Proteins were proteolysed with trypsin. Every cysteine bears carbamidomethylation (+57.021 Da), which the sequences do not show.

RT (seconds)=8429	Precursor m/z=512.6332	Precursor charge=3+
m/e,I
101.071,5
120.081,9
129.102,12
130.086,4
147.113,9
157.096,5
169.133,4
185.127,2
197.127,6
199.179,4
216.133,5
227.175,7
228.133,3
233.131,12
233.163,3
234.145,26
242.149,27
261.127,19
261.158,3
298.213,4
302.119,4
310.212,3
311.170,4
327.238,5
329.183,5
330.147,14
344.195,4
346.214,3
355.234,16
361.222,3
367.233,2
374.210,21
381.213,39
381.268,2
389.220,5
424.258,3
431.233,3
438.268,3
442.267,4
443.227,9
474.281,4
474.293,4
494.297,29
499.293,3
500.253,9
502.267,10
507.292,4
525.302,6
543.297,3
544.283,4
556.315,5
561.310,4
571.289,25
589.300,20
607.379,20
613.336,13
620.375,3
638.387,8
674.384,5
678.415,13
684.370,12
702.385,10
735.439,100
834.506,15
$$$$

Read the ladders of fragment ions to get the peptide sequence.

Taking the precursor at m/z 512.6332 with its charge of 3+, we get a neutral mass of 1534.878 Da.

The y ladder begins at 19.018 (water plus a proton) and is read from the C-terminus:
y1 147.113: +128.095 = K
y2 234.145: +87.032 = S
y3 381.213: +147.068 = F
y4 494.297: +113.084 = L/I
y5 607.379: +113.082 = L/I
y6 678.415: +71.036 = A
y7 735.439: +57.024 = G
y8 834.506: +99.067 = V
Spacing between the final y ion and MH+: 701.38 = residues not identified by this step

Reading the b ions from the N-terminus, with a proton (1.007) as the start:
b2 261.127: +260.120 = perhaps L/I + M(+15.99), or P + Y (order unknown)
b3 374.210: +113.083 = L/I
b4 431.233: +57.023 = G
b5 502.267: +71.034 = A
b6 589.300: +87.033 = S
b7 702.385: +113.085 = L/I

Putting the steps together: [260.120 Da]LGASLVGALLFSK. This is not a full sequence. Read L as L or I.

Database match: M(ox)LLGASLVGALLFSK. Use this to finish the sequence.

260.120 = M(ox)L (calculated 260.119)
Its calculated mass is 1534.879 Da, and the precursor gives 1534.878.

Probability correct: 99%
Assignments: y7 = 735.439 | y3 = 381.213 | y4 = 494.297 | int. LGA = 242.149 | y2 = 234.145 | b6-H2O = 571.289 | b3 = 374.210 | b6 = 589.300 | y5 = 607.379 | b2 = 261.127 | int. LLGA = 355.234 | y8 = 834.506 | y6 = 678.415 | b7-H2O = 684.370 | a2 = 233.131 | y1-H2O = 129.102 | b5 = 502.267 | b7 = 702.385 | y1 = 147.113 | imm(F) = 120.081 | y13++ = 638.387 | int. LL = 227.175 | b6-CH4SO = 525.302 | b2-CH4SO = 197.127 | int. LGAS = 329.183 | int. VG = 157.096 | y2-H2O = 216.133 | y1-NH3 = 130.086 | int. LL-CO = 199.179 | a6 = 561.310 | int. ALL = 298.213 | int. VGA = 228.133 | b5-CH4SO = 438.268 | int. LF = 261.158 | b3-CH4SO = 310.212 | int. LF-CO = 233.163 | b4 = 431.233 | a3 = 346.214 | b4-CH4SO = 367.233 | int. AL = 185.127